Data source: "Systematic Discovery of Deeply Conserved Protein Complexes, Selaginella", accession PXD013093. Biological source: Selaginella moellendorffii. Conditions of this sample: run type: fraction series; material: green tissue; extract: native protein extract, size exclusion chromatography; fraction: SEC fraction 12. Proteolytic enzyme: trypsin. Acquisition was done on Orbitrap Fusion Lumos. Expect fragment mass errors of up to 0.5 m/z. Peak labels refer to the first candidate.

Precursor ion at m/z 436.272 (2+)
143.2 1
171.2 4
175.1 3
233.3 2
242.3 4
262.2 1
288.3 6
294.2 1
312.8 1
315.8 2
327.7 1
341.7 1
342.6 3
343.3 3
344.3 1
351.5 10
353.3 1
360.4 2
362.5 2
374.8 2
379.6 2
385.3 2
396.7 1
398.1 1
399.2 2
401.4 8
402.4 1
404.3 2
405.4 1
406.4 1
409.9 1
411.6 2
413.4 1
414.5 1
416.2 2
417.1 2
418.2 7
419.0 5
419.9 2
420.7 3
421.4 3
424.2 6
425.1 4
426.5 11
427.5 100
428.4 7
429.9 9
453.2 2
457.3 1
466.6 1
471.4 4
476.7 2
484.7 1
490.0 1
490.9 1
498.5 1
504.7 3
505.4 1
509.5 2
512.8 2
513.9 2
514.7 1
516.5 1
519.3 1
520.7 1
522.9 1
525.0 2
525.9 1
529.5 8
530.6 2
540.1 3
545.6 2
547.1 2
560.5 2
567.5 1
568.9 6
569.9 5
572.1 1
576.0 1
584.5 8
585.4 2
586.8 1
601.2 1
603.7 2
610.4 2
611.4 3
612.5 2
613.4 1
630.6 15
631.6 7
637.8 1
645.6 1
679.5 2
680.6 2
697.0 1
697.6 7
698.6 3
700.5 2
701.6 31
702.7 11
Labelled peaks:
y2 +LR: 288.3
y3 +L: 401.4
y4 +Q: 529.5
y5 +T: 630.6
y6 +A: 701.6
y6 2+: 351.5
b2 +GL: 171.2
b3 +A: 242.3
b4 +T: 343.3
b5 +Q: 471.4
b6 +L: 584.5
b7 +L: 697.6
prec-H2O 2+: 427.5
y3 isotope: 402.4
y4 isotope: 530.6
b6 isotope: 585.4
y5 isotope: 631.6
b7 isotope: 698.6
y6 isotope: 702.7
Matches:
1. GLATQLLR (prob. 0.98)
Mods: none; Elemental formula: C38H70N12O11; Monoisotopic mass: 870.5287 Da; Organism: Selaginella moellendorffii; Measured neutral mass: 870.529 Da